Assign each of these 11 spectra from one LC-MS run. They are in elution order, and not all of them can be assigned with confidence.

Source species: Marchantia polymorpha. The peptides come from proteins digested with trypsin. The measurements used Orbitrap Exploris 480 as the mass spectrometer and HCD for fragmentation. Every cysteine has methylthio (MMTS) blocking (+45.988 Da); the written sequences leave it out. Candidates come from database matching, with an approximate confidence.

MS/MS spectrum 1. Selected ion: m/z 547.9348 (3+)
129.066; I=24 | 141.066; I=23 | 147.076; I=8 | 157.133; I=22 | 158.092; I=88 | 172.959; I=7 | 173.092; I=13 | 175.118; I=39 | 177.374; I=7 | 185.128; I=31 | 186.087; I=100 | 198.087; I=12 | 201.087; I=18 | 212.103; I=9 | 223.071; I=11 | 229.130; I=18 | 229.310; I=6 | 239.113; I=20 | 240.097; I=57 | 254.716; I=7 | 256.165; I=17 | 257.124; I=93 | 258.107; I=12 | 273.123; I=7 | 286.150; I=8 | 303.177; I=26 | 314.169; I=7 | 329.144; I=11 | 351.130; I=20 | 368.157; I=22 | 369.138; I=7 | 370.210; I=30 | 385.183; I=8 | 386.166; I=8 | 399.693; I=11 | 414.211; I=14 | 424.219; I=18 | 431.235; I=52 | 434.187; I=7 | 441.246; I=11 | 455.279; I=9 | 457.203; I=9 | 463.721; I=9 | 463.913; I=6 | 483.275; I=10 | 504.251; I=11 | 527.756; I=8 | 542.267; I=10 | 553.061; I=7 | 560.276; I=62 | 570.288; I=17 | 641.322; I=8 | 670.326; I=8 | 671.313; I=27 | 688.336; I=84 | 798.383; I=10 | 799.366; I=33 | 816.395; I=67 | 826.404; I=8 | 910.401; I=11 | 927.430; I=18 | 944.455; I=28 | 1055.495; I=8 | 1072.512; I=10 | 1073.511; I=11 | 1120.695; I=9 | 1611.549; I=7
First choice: NAALAEQQQQQ(deam)QQR [0.95]
Identified fragments:
mz,ion
186.087,b2
257.124,b3
158.092,a2
688.336,y5
816.395,y6
560.276,y4
240.097,b3-NH3
431.235,y3
175.118,y1
799.366,y6-NH3
185.128,internal AL
370.210,b4
944.455,y7
671.313,y5-NH3
303.177,y2
368.157,internal EQQ-H2O
157.133,internal AL-CO
239.113,b3-H2O
927.430,y7-NH3
229.130,a3
201.087,internal AE
424.219,b5-NH3
570.288,b6
256.165,internal AAL
414.211,y3-NH3
173.092,internal AE-CO
258.107,internal EQ
441.246,b5
329.144,internal AEQ
1073.511,y8+i
542.267,y4-H2O
1072.512,y8
457.203,internal AEQQ
286.150,y2-NH3
385.183,internal QQQ
826.404,b8
1055.495,y8-NH3
386.166,internal EQQ
314.169,internal LAE

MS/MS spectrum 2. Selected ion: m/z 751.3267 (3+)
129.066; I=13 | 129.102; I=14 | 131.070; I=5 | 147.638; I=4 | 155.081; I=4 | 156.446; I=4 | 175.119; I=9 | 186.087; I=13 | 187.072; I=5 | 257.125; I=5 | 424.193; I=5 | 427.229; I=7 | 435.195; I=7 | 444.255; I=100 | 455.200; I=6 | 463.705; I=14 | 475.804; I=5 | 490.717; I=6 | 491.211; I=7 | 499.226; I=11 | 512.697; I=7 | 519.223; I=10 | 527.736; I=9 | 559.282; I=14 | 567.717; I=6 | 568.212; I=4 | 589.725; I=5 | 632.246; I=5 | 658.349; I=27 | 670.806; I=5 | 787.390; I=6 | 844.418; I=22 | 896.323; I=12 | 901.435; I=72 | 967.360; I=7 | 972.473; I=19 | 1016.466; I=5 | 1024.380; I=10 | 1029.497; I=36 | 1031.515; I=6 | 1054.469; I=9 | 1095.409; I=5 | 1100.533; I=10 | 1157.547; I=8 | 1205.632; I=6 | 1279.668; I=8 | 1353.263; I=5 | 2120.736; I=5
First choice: KNSS(ph)NGGGGGAGAGAGAGGEVDPTAR [0.50]; alternatively KNS(ph)SNGGGGGAGAGAGAGGEVDPTAR [0.45]
Localization is not certain.
Identified fragments (first sequence):
mz,ion
444.255,y4
901.435,y9
1029.497,y11
658.349,y6
844.418,y8
972.473,y10
559.282,y5
463.705,b12-H3PO4^2
129.066,internal GA
186.087,internal GGA
896.323,b10
499.226,b13-H3PO4^2
1100.533,y12
1024.380,b12
1054.469,b14-H3PO4
527.736,b14-H3PO4^2
175.119,y1
1157.547,y13
512.697,b12^2
967.360,b11
427.229,y4-NH3
435.195,b11-H3PO4^2
567.717,b14-H2O^2
787.390,y7
1095.409,b13
257.125,b5-H3PO4^2
632.246,b16-NH3^2
187.072,internal GE
568.212,b14-NH3^2

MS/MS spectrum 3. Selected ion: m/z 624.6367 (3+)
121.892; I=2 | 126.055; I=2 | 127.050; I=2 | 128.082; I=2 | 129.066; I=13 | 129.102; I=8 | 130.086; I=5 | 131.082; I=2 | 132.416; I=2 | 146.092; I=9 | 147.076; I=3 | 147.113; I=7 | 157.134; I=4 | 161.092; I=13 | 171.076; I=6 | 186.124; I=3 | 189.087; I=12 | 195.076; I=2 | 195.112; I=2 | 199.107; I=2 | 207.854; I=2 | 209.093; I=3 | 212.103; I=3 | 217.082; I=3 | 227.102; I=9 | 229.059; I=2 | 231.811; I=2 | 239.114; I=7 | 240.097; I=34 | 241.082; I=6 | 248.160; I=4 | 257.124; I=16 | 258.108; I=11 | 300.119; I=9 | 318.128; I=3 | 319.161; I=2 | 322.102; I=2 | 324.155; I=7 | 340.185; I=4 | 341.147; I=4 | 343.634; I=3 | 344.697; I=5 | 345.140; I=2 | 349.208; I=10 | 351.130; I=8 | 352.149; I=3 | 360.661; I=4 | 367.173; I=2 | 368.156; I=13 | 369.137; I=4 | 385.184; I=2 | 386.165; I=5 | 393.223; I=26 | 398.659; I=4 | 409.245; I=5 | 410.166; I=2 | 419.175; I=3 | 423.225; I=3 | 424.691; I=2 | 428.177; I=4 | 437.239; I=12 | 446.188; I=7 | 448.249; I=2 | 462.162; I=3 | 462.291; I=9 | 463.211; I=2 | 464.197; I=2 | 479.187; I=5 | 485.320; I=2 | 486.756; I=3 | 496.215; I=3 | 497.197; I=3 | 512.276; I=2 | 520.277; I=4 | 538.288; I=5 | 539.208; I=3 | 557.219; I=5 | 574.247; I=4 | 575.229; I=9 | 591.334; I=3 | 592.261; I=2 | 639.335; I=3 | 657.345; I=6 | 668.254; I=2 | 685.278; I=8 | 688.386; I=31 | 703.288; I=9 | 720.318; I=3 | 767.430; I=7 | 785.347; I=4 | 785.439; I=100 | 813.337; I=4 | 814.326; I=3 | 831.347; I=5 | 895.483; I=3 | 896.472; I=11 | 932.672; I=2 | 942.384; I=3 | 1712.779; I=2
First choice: TSEQQ(deam)QQQQPPEITTK [0.65]; alternatively TSEQQQ(deam)QQQPPEITTK [0.30]
Localization is not certain.
Identified fragments (first sequence):
mz,ion
785.439,y7
240.097,internal EQ-H2O
688.386,y6
393.223,y7^2
257.124,internal QQ
161.092,a2
437.239,internal PPEI
189.087,b2
258.108,internal EQ
896.472,y8-NH3
349.208,y3
703.288,b6
575.229,b5
227.102,internal PE
300.119,b3-H2O
462.291,y4
129.102,y1-H2O
685.278,b6-H2O
324.155,internal PPE
147.113,y1
446.188,b4
767.430,y7-H2O
171.076,b2-H2O
130.086,y1-NH3
831.347,b7
557.219,b5-H2O
344.697,y6^2
386.165,internal QQ(deam)Q
538.288,internal PPEIT
340.185,internal PEI
248.160,y2
428.177,b4-H2O
813.337,b7-H2O
217.082,internal SE
895.483,y8-H2O
814.326,b7-NH3
318.128,b3
942.384,b8-NH3
639.335,internal PPEITT
209.093,internal PE-H2O
591.334,y5
345.140,internal SEQ
385.184,internal QQQ
448.249,y8-H2O^2
195.112,internal PP
512.276,y9-H2O^2
199.107,internal PE-CO

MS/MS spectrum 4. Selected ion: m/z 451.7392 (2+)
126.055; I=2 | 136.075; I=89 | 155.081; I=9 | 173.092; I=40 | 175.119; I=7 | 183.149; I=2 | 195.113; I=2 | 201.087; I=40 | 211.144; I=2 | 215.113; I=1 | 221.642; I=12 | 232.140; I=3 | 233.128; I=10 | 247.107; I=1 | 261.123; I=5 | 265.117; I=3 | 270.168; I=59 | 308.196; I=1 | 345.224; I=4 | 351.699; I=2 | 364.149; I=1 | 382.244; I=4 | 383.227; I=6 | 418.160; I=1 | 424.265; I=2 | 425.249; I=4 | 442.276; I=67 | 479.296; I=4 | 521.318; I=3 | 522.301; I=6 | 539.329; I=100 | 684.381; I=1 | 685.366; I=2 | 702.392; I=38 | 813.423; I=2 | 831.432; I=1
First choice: AEYPPLGR [0.99]
Identified fragments:
mz,ion
539.329,y5
136.075,imm(Y)
442.276,y4
270.168,y5^2
173.092,a2
201.087,b2
702.392,y6
221.642,y4^2
233.128,internal YP-CO
175.119,y1
522.301,y5-NH3
261.123,internal YP
425.249,y4-NH3
345.224,y3
232.140,y2
685.366,y6-NH3
183.149,internal PL-CO
211.144,internal PL
424.265,y4-H2O
813.423,y7-H2O
351.699,y6^2
195.113,internal PP
364.149,b3
308.196,internal PPL
215.113,y2-NH3
831.432,y7

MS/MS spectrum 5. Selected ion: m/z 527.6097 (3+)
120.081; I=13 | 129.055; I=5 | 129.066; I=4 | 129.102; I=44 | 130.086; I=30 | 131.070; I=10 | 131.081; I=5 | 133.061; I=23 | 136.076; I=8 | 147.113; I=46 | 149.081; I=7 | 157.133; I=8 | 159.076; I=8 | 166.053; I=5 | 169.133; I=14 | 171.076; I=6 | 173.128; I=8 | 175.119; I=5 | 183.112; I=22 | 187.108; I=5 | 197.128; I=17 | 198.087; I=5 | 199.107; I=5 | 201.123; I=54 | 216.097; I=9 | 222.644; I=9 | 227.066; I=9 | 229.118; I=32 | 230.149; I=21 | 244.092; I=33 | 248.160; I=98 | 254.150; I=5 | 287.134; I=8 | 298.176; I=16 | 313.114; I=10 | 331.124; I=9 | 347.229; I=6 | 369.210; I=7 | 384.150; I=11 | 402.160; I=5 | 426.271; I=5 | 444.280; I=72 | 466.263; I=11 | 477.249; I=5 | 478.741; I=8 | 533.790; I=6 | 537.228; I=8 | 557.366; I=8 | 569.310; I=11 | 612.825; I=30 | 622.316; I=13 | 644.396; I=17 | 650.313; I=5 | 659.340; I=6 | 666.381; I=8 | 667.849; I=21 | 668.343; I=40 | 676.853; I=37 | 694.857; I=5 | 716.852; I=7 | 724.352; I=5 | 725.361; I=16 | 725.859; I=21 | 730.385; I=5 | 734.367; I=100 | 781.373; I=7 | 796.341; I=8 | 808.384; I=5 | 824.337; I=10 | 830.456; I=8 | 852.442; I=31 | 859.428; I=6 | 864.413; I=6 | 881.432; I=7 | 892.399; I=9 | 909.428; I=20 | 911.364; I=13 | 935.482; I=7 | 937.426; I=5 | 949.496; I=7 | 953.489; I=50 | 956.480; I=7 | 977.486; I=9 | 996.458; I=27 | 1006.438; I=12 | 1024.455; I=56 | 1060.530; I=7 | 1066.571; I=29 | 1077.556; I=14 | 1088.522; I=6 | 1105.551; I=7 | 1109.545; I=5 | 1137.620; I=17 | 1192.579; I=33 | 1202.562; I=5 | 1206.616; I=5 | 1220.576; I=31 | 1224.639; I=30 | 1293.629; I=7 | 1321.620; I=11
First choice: IDQSALTGESLPVTK + a sodium ion in place of a proton (+21.982 Da) (site open) [0.90]
Identified fragments:
mz,ion
734.367,y14^2
248.160,y2
444.280,y4
1024.455,b10
201.123,a2
953.489,y9
147.113,y1
129.102,y1-H2O
668.343,y13-NH3^2
676.853,y13^2
244.092,internal DQ
229.118,b2
852.442,y8
1224.639,y12
612.825,y12^2
130.086,y1-NH3
1066.571,y10
996.458,a10
230.149,y2-H2O
725.859,y14-NH3^2
667.849,y13-H2O^2
909.428,a9
1137.620,y11
197.128,internal PV
644.396,y6
298.176,internal SLP
725.361,y14-H2O^2
169.133,internal PV-CO
1006.438,b10-H2O
569.310,y11^2
313.114,internal DQS-H2O
216.097,internal QS
331.124,internal DQS
222.644,y4^2
287.134,internal QSA
159.076,internal SA
557.366,y5
935.482,y9-H2O
533.790,y10^2
347.229,y3
426.271,y4-H2O
937.426,b9
402.160,internal DQSA
477.249,y9^2
131.081,internal SA-CO
198.087,internal QS-H2O

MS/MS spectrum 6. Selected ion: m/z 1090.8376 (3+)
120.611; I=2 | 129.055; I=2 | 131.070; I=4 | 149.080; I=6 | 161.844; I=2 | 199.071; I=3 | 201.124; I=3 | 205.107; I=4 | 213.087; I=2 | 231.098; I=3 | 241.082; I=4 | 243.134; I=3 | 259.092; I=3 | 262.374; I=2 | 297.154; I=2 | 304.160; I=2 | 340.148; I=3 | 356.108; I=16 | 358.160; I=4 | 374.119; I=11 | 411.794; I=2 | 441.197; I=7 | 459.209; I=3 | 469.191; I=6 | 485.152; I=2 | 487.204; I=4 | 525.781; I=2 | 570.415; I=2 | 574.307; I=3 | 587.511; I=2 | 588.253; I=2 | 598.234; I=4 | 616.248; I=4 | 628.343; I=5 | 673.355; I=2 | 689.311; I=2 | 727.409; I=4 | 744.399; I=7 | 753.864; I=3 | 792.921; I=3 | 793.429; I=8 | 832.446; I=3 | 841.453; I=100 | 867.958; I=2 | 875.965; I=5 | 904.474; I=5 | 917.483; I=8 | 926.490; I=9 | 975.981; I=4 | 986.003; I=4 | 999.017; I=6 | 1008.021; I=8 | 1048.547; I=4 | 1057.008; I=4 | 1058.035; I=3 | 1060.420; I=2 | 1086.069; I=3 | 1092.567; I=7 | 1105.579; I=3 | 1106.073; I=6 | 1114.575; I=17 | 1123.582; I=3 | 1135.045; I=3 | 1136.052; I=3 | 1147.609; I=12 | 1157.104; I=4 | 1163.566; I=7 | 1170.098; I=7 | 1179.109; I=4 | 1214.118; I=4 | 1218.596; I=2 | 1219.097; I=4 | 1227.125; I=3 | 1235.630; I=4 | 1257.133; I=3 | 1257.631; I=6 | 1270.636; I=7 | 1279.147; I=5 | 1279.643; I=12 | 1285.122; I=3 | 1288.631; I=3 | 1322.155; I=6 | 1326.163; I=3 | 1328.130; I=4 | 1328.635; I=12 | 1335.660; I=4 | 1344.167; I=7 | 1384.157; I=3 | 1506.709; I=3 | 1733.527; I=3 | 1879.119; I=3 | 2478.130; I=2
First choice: EEDLESNQGGVYTS(ph)PPPSRPPPEVPTGPTR [0.99]
Identified fragments:
mz,ion
841.453,y16^2
1114.575,y22-H3PO4^2
356.108,b3-H2O
1279.643,y25-H3PO4^2+i
1328.635,y25^2+i
1147.609,y11
374.119,b3
926.490,y18-H3PO4^2
1008.021,y19-H3PO4^2
1163.566,y22^2
744.399,y14^2
469.191,b4-H2O
1279.147,y25-H3PO4^2
628.343,y6
875.965,y17-H3PO4^2
241.082,b2-H2O
727.409,y7
1235.630,y24-H3PO4^2
1219.097,y23-H2O^2+i
487.204,b4
1328.130,y25^2
598.234,b5-H2O
1057.008,y19^2
358.160,internal EDL
616.248,b5
231.098,a2
574.307,y11^2
832.446,y16-H2O^2
1086.069,y21-H3PO4^2
259.092,b2
1506.709,y28^2
459.209,a4
243.134,internal LE
340.148,internal EDL-H2O
1135.045,y21^2
792.921,y15^2
588.253,a5
1218.596,y23-H2O^2
525.781,y10^2

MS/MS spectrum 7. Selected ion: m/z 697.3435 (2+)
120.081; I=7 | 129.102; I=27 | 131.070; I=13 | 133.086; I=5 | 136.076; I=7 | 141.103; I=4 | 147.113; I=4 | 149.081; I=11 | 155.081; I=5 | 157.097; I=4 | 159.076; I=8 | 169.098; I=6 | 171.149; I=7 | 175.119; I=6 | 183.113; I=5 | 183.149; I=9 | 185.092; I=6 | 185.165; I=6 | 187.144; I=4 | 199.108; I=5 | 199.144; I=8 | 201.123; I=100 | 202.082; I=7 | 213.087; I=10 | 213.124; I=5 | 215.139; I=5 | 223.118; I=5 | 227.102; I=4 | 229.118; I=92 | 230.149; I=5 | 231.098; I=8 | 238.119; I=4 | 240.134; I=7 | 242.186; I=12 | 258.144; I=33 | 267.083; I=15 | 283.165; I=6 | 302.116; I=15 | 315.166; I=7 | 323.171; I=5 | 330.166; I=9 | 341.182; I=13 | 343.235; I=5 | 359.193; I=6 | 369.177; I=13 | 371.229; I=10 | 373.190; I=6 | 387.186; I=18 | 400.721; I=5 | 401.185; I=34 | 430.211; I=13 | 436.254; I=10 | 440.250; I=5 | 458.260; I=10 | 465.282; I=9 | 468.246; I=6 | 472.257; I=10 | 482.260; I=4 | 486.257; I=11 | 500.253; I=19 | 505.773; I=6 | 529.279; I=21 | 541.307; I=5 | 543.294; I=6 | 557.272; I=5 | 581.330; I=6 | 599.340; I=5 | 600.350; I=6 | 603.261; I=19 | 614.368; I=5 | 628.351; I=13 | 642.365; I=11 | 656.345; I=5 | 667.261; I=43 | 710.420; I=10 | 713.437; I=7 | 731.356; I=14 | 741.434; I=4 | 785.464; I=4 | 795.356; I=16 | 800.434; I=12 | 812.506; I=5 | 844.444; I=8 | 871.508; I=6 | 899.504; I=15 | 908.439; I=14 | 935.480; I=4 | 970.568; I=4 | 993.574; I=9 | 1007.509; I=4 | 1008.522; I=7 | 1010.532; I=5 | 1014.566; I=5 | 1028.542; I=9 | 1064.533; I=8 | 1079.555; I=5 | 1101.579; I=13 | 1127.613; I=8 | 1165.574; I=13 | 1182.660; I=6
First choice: VETGVIKPGM(ox)VVC [0.65]; alternatively VETGVIKP(ox)GMVVC [0.35]
Localization is not certain.
Identified fragments (first sequence):
mz,ion
201.123,a2
229.118,b2
667.261,y6
401.185,internal PGM(ox)V
258.144,internal TGV
603.261,y6-CH4SO
500.253,internal PGM(ox)VV
387.186,b4
795.356,y7
302.116,internal PGM(ox)
267.083,y2
908.439,y8
731.356,y7-CH4SO
1165.574,y11
369.177,b4-H2O
1101.579,y11-CH4SO
430.211,internal KPGM(ox)
486.257,b5
458.260,a5
371.229,internal TGVI
330.166,b3
1028.542,b10
844.444,y8-CH4SO
1064.533,y10
1127.613,b11
240.134,internal TGV-H2O
468.246,b5-H2O
359.193,a4
581.330,b6-H2O
505.773,b10-H2O^2
1010.532,b10-H2O
599.340,b6
1007.509,y9

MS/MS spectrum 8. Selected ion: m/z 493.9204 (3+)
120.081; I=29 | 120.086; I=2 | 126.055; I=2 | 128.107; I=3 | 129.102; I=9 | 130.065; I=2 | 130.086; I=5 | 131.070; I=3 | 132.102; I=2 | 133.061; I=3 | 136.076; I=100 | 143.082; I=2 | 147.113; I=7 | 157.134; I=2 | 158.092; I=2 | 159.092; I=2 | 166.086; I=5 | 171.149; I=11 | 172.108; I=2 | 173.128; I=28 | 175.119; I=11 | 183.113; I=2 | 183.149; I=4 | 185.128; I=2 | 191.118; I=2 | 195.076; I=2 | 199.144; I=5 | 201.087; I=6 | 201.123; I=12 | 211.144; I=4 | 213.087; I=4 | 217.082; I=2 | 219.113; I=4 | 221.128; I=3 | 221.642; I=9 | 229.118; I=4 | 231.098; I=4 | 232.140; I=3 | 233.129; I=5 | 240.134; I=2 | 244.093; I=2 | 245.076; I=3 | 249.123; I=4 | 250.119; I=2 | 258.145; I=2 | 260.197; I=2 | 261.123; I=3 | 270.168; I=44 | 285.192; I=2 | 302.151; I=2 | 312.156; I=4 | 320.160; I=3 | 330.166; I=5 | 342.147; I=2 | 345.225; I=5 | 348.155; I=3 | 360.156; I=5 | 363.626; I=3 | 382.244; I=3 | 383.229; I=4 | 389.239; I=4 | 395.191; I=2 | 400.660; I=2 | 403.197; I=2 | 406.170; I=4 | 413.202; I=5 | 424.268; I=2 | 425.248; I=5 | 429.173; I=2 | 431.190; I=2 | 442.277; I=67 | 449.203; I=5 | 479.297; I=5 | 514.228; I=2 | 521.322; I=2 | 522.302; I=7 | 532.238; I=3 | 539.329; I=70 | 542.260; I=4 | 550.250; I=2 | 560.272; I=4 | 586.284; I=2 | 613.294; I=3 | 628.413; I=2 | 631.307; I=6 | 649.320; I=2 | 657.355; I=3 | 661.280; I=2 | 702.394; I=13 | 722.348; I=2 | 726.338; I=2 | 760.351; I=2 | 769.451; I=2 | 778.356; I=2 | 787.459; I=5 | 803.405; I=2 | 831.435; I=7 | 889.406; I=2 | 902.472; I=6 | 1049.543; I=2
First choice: TVETFAEYPPLGR [0.99]
Identified fragments:
mz,ion
136.076,imm(Y)
539.329,y5
442.277,y4
270.168,y5^2
120.081,imm(F)
173.128,a2
702.394,y6
201.123,b2
175.119,y1
221.642,y4^2
522.302,y5-NH3
831.435,y7
201.087,internal AE
902.472,y8
631.307,b6-H2O
413.202,b4-H2O
345.225,y3
425.248,y4-NH3
233.129,internal YP-CO
330.166,b3
449.203,internal ETFA
213.087,internal ET-H2O
312.156,b3-H2O
211.144,internal PL
219.113,internal FA
231.098,internal ET
183.149,internal PL-CO
249.123,internal TF
229.118,internal VE
560.272,b5-H2O
221.128,internal TF-CO
232.140,y2
348.155,internal FAE
320.160,internal TFA
261.123,internal YP
191.118,internal FA-CO
760.351,b7-H2O
649.320,b6
424.268,y4-H2O
158.092,y1-NH3
183.113,b2-H2O
302.151,internal TFA-H2O
1049.543,y9
778.356,b7

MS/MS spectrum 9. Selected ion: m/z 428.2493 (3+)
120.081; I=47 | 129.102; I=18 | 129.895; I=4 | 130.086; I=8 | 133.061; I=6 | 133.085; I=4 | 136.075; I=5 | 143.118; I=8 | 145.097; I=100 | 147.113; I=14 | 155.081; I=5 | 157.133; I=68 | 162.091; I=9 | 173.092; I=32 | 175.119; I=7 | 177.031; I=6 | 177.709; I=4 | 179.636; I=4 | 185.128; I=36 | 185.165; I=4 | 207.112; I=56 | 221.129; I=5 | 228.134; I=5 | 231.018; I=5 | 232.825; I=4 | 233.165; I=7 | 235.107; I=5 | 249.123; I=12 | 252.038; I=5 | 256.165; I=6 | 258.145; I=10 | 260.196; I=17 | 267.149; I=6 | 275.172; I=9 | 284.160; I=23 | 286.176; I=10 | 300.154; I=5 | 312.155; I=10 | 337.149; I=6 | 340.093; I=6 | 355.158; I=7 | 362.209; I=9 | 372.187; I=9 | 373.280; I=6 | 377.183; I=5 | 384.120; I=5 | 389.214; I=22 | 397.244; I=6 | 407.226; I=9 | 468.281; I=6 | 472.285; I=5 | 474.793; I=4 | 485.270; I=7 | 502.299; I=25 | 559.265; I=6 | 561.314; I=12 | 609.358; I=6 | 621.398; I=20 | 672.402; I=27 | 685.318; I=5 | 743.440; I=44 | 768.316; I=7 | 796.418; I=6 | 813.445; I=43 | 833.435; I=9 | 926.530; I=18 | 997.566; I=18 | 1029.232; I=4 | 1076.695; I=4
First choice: TAIAID(-h2o)TILNQK [0.45]; alternatively TAIAIDT(-h2o)ILNQK [0.45]
Localization is not certain.
Identified fragments (first sequence):
mz,ion
145.097,a2
813.445,y7
173.092,b2
502.299,y4
389.214,y3
926.530,y8
997.566,y9
129.102,y1-H2O
147.113,y1
258.145,y2-NH3
312.155,internal ID(-h2o)T
286.176,b3
372.187,y3-NH3
275.172,y2
407.226,y7^2
130.086,y1-NH3
485.270,y4-NH3
256.165,internal AIA
796.418,y7-NH3
155.081,b2-H2O

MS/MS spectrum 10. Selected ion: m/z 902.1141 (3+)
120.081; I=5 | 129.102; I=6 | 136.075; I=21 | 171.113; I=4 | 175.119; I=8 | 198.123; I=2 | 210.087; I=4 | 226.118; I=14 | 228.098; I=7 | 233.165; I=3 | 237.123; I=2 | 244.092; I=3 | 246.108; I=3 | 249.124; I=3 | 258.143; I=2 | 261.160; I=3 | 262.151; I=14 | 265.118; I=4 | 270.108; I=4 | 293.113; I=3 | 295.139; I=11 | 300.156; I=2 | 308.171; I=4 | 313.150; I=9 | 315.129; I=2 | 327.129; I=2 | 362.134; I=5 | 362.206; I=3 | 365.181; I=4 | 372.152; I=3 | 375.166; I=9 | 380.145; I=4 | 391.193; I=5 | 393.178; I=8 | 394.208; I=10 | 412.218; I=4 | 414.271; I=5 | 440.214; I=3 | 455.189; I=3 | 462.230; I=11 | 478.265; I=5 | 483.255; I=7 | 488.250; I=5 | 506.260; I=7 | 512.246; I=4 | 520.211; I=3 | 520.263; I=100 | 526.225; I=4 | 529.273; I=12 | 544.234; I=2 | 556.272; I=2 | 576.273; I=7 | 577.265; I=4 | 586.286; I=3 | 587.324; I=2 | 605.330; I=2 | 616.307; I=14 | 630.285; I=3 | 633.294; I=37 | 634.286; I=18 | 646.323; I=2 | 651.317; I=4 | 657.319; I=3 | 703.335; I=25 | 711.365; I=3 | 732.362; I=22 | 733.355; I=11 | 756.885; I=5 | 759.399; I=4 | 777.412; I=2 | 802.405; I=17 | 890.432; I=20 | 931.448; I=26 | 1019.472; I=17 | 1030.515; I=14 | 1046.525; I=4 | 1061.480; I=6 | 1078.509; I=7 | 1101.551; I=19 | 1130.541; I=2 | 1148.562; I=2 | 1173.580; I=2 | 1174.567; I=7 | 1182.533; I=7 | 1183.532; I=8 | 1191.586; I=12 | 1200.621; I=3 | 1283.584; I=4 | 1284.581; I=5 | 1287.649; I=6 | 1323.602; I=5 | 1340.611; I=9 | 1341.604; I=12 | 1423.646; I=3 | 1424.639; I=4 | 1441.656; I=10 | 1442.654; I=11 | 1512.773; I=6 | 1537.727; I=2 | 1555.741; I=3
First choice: YSEVLDNSGLIPQSVAVEVSSPGAER at M+1 [0.85]
Identified fragments:
mz,ion
931.448,y9
703.335,y7
136.075,imm(Y)
1101.551,y11
802.405,y8
616.307,y6
1030.515,y10
226.118,internal PGA
529.273,y5
1191.586,b11
295.139,internal PQS-H2O
313.150,internal PQS
175.119,y1
483.255,internal PQSVA
1174.567,b11-NH3
1078.509,b10
1512.773,y15
1287.649,y13
1061.480,b10-NH3
362.134,b3-H2O
756.885,y15^2
412.218,internal PQSV
380.145,b3
512.246,y5-NH3
1200.621,y12
1173.580,b11-H2O
300.156,internal AVE
258.143,internal SGL

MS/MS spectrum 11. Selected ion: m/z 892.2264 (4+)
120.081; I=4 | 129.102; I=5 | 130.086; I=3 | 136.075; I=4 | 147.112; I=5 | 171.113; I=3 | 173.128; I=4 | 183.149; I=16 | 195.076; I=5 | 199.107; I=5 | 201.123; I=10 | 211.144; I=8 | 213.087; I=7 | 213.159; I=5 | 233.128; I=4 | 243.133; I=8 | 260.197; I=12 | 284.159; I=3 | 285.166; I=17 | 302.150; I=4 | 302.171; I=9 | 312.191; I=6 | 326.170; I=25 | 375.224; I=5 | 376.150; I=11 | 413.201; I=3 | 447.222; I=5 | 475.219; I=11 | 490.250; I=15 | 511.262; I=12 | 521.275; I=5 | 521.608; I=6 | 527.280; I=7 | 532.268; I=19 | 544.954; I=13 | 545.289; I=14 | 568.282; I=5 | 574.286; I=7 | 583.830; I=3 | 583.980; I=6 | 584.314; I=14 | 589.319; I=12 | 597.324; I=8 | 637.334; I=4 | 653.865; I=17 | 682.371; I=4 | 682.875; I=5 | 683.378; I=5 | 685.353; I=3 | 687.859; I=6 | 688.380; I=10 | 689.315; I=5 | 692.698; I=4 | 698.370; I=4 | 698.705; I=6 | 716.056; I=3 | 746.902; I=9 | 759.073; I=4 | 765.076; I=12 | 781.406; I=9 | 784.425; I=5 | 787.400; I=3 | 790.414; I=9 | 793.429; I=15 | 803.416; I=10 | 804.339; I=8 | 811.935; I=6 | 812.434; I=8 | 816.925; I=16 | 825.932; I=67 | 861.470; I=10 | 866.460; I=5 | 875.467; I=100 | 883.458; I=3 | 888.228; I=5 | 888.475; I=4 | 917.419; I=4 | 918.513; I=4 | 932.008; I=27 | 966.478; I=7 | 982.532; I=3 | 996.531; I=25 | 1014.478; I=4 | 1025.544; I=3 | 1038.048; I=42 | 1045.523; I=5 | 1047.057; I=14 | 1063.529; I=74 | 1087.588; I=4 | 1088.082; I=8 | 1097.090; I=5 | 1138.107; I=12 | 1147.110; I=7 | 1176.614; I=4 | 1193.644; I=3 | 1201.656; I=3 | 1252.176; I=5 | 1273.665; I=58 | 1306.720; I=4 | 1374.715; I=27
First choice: RQPEGPKPGFVLGESAVLETVTPIPYDVVN(deam)DLK [0.99]
Identified fragments:
mz,ion
875.467,b17^2
1063.529,y9
825.932,b16^2
1273.665,y11
1038.048,b20-H2O^2
932.008,b18^2
1374.715,y12
996.531,b19^2
532.268,y9^2
653.865,b12^2
285.166,b2
816.925,b16-H2O^2
183.149,internal PI-CO
793.429,b7
490.250,y4
1047.057,b20^2
1138.107,b22-H2O^2
511.262,b4
765.076,b22^3
260.197,y2
589.319,y5
376.150,internal PYD
475.219,internal PYDV
201.123,internal TV
803.416,y7
688.380,y6
790.414,b15^2
781.406,b15-H2O^2
746.902,b14^2
302.171,internal TVT
1088.082,b21-NH3^2
211.144,internal PI
243.133,internal LE
597.324,b11^2
966.478,y8
574.286,internal PYDVV
527.280,b15^3
1147.110,b22^2
687.859,y12^2
583.980,b17^3
698.705,b20^3+i
312.191,internal TPI
375.224,y3
199.107,internal TP
689.315,internal PYDVVN(deam)
568.282,b5
683.378,b13^2+2i
129.102,y1-H2O
147.112,y1
213.159,internal VL
866.460,b17-H2O^2
682.875,b13^2+i
1045.523,y9-H2O
1252.176,b24^2
173.128,internal TV-CO
682.371,b13^2
302.150,internal PGF
136.075,imm(Y)
1306.720,b12
1087.588,b21-H2O^2
120.081,imm(F)
698.370,b20^3
637.334,y11^2
1176.614,y10
171.113,internal LG
284.159,internal TVT-H2O
1193.644,b11
130.086,y1-NH3
685.353,internal PIPYDV